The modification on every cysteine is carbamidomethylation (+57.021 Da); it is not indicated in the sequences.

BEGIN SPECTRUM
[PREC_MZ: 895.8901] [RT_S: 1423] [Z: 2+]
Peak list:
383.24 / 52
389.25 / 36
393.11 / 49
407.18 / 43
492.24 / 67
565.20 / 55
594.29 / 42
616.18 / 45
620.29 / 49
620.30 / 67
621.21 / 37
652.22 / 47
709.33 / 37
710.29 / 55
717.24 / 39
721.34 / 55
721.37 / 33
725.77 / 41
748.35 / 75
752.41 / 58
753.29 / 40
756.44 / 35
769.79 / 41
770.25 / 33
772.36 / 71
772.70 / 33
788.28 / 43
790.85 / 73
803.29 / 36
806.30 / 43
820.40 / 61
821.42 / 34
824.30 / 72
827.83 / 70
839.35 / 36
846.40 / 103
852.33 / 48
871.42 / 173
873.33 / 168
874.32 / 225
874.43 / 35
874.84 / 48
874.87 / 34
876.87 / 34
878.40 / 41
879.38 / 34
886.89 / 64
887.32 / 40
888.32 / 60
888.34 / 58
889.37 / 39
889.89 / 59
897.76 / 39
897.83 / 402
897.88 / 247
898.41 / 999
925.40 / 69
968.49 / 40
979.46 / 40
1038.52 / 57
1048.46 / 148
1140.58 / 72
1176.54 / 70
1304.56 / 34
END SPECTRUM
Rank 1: SCTSESTAFVQAM[+15.9949]VEK (confidence 0.90)
Elemental formula: C73H119N19O29S2 | Theoretical neutral mass: 1789.7863 Da | Precursor mass error: -11.5 ppm | Bonds covered: 6 of 15 | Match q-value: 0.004 | Measured neutral mass: 1789.766 Da | Residues whose order the peaks leave open: S1-C2, T3-S6, Q11-K16
Assignments:
824.30	b8
772.36	y14++
886.89	p-H2O++
820.40	y7
1038.52	y9
721.34	y6
652.22	b6

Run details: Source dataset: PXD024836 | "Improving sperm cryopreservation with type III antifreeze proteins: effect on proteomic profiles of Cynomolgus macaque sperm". Recorded for this sample: organism: Macaca fascicularis; material: sperm. The protease here was trypsin. Which instrument? timsTOF Pro.